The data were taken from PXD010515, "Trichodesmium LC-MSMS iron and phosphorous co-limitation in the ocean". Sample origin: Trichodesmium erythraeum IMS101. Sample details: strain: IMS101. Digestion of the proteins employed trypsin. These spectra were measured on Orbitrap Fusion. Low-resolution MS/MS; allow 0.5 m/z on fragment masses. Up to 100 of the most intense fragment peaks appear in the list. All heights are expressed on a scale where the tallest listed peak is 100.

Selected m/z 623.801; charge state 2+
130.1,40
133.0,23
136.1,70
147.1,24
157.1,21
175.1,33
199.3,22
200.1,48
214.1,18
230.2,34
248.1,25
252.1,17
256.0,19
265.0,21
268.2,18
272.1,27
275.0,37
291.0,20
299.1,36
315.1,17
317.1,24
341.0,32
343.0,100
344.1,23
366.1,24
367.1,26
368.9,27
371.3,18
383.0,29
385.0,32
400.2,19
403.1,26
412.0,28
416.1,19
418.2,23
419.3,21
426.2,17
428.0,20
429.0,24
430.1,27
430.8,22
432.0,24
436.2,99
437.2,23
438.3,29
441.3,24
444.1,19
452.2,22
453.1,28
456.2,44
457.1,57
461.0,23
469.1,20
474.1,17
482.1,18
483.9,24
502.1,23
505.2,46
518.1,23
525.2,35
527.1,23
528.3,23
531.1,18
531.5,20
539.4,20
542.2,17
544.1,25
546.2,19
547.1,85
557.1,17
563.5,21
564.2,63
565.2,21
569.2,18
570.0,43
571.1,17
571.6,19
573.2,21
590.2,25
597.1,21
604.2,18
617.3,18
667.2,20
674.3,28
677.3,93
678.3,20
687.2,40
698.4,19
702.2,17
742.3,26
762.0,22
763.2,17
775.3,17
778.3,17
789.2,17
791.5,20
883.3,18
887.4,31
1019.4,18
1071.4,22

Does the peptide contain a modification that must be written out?
Yes: cyclisation to pyroglutamate on the N-terminus and carbamidomethylation on C3.

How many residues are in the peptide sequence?
Residue count: 11.

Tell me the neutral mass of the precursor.
Computed: 1245.587 Da. Method: (m/z − 1.00728) × 2.

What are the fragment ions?
y1 +K 147.1, y2 +T 248.1, y4 +GM 436.2, y5 +Q 564.2, y6 +I 677.3, b3 +(pyro)-QAC(cam) 343.0, b4 +N 457.1, b5 +I 570.0, y4-H2O 418.2, y5-H2O 546.2, a3 315.1, y4 isotope 437.2, y5 isotope 565.2, b5 isotope 571.1, y6 isotope 678.3

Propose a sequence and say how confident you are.
(pyro)-QAC(cam)NIIQGMTK (confidence 99%)

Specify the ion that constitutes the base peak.
The ion b3 accounts for m/z 343.0: the first 3 residues (QAC), charge 1+.

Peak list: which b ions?
b3, b4 and b5.

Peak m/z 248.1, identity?
The signal at m/z 248.1 corresponds to y2, namely the last 2 residues (TK), charge 1+.